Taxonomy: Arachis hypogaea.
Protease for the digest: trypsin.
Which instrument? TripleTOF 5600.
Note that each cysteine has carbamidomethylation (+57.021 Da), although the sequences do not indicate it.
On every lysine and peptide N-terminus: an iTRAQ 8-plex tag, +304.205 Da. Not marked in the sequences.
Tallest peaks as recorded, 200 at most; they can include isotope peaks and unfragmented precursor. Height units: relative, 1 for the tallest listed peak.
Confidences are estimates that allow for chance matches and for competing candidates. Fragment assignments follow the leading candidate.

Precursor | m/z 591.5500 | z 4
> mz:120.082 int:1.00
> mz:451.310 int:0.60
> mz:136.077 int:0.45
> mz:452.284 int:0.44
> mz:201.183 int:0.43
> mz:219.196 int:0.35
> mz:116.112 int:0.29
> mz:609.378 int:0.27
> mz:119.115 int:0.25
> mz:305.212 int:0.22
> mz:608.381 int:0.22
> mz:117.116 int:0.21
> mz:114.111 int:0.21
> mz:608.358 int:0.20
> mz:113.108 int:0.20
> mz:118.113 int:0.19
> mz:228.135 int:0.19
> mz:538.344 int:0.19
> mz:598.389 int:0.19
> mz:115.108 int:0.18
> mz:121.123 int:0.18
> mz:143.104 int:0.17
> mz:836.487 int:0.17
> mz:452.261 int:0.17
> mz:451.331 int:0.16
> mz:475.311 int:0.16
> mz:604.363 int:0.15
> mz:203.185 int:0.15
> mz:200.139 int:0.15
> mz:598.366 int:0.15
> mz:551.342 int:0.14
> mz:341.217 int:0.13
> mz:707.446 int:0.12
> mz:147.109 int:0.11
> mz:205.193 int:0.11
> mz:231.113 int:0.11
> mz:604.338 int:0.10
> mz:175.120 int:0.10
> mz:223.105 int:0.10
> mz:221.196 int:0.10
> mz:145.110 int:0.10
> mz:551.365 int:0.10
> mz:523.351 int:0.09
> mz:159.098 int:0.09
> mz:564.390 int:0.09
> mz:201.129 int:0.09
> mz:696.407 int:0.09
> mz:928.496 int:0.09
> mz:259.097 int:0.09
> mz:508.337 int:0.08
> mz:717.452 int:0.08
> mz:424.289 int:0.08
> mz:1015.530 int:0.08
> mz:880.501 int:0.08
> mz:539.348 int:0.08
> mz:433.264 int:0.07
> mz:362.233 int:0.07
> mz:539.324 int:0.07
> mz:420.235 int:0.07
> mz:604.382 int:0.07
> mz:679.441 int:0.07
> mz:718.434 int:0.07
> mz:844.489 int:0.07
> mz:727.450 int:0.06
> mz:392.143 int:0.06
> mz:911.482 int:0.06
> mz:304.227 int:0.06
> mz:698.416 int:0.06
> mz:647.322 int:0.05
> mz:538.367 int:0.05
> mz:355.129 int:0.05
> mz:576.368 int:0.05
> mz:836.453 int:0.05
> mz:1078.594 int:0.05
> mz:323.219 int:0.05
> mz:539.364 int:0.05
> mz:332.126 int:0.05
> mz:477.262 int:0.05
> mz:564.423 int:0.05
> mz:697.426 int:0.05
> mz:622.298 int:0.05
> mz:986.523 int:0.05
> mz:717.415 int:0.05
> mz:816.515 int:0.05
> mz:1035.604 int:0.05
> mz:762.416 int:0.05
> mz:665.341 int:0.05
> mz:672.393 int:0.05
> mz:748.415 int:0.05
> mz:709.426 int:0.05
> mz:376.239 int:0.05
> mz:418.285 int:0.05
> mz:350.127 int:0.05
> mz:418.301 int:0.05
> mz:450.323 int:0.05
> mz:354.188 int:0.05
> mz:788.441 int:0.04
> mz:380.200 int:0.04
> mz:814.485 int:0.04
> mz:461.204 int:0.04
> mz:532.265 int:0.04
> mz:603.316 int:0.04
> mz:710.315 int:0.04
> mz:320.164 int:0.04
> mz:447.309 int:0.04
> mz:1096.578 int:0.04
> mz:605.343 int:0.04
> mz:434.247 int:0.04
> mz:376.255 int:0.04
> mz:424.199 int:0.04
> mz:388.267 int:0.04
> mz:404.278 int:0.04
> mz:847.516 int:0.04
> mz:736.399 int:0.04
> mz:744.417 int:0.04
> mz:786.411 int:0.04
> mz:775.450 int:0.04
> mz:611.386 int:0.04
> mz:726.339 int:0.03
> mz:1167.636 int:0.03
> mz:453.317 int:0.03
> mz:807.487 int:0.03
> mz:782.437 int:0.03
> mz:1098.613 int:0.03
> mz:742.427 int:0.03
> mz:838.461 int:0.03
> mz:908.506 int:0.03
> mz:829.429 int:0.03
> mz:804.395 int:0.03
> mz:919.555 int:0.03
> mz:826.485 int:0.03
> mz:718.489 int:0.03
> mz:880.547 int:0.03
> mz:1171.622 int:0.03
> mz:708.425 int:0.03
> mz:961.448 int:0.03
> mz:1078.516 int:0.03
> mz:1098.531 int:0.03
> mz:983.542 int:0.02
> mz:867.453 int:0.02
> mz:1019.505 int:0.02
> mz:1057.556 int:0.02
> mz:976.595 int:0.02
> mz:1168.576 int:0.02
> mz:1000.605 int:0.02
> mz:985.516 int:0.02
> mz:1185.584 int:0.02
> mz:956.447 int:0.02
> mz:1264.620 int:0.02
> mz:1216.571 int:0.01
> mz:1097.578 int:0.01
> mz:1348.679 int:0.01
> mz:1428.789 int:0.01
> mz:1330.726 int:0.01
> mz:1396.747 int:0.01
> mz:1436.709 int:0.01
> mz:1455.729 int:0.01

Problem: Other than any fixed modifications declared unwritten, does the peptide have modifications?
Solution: No, none to report.

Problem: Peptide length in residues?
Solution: It has 15 residues.

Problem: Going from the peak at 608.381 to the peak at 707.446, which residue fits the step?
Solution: With a residue mass of 99.068, valine (V) matches the gap of 99.065.

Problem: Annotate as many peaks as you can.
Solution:
451.31 → y1
598.39 → y2
928.50 → y5
1015.53 → y6
452.28 → b1
551.34 → b2
608.38 → b3
707.45 → b4
836.49 → b5
983.54 → b6
1348.68 → b9
709.43 → y3-H2O
911.48 → y5-NH3
424.29 → a1
523.35 → a2
136.08 → immonium Y
305.21 → whole tag
113.11 → reporter
114.11 → reporter
115.11 → reporter
116.11 → reporter
117.12 → reporter
118.11 → reporter
119.12 → reporter
121.12 → reporter

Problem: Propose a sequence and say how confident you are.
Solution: FVGVEFDSYSNSEFK
Reliability: confident, 99%
Alternative assignments: n/a

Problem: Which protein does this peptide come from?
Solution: Legume lectin domain-containing protein (Ahy_A09g041435, A0A445BCS5), residues 428 to 442; the same sequence is also encoded elsewhere (other genes: 3).

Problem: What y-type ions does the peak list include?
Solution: y1, y2, y5 and y6.